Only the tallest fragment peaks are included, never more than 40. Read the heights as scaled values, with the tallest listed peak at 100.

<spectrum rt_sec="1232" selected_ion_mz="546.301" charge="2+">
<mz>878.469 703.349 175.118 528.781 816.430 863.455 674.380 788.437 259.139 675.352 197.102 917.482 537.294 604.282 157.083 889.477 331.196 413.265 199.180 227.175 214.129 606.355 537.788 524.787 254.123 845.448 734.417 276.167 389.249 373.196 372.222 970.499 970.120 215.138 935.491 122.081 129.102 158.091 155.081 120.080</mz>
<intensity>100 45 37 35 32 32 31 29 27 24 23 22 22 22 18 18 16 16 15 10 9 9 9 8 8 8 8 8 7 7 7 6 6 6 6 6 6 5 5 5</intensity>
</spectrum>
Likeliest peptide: GRGFEGVITR, confident
Modifications: none
Elemental formula: C47H78N16O14
Bond coverage: 6 of 9
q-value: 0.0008
Protein's organism: Spironucleus salmonicida
Assignments: 120.080 [immonium F], 158.091 [y1-NH3], 175.118 [y1], 197.102 [b2-NH3], 214.129 [b2], 215.138 [int. IT], 254.123 [b3-NH3], 259.139 [y2-NH3], 276.167 [y2], 372.222 [y3-NH3], 389.249 [y3], 537.294 [parent-H2O^2], 537.788 [parent-NH3^2], 604.282 [b6], 674.380 [y6], 675.352 [a7], 703.349 [b7], 788.437 [a8], 816.430 [b8], 878.469 [y8], 917.482 [b9]
Likely also present: LLEQFKPSK (2+, m/z 545.32): 227.175 [b2], 331.196 [y3], 606.355 [y5], 734.417 [y6], 863.455 [y7]

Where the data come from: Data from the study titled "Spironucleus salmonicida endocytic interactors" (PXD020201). Taxon: Spironucleus salmonicida. The sample: extract: native anti-HA co-immunoprecipitation eluate. The protease used was trypsin. MS used: Orbitrap Fusion Lumos.